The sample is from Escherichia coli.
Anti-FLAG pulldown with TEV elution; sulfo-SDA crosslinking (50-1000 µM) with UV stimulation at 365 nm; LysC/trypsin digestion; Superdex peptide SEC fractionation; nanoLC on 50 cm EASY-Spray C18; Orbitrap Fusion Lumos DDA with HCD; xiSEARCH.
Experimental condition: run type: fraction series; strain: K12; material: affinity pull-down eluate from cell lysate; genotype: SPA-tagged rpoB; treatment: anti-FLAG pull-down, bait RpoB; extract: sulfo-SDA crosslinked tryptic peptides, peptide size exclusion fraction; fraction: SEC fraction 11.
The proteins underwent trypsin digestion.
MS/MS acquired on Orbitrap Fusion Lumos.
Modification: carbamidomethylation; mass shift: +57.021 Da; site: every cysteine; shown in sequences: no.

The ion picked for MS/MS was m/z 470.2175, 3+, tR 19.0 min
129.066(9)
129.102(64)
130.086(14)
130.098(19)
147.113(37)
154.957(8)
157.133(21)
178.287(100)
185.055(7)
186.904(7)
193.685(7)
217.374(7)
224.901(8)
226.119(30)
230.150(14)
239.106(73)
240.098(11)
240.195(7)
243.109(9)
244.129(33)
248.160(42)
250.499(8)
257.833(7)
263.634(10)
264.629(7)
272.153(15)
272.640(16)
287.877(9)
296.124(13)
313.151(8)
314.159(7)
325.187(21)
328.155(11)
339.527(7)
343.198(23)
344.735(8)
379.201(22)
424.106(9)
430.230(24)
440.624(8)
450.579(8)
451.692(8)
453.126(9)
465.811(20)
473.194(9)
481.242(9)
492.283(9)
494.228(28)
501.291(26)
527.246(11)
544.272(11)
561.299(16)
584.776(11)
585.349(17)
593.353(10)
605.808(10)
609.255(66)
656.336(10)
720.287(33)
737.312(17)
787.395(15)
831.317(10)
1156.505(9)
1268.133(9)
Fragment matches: y1 147.113 | y2 248.160 | y3 379.201 | y4 494.228 | y5 609.255 | y6 737.312 | b2 244.129 | b3 343.198 | b4 430.230 | b5 544.272 | b5++ 272.640 | y1-H2O 129.102 | y1-NH3 130.086 | y2-H2O 230.150 | y4-NH3++ 239.106 | y5-H2O++ 296.124 | y6-NH3 720.287 | b2-H2O 226.119 | b3-H2O 325.187 | b5-NH3 527.246 | b5-H2O++ 263.634 | b6-NH3++ 328.155 | internal NQ 243.109
Interpretation: DKVSNQQDDMTK (confident)
Modified residues: none; Elemental formula: C55H93N17O24S; Theoretical neutral mass: 1407.6300 Da; Explained intensity: 55%; Cleavages seen: 10 of 11; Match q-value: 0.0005; Protein match: Translation initiation factor IF-2 (infB, P0A706); Position in protein: 156-167; Neutral mass: 1407.631 Da; Residues the ladder does not order: D1-K2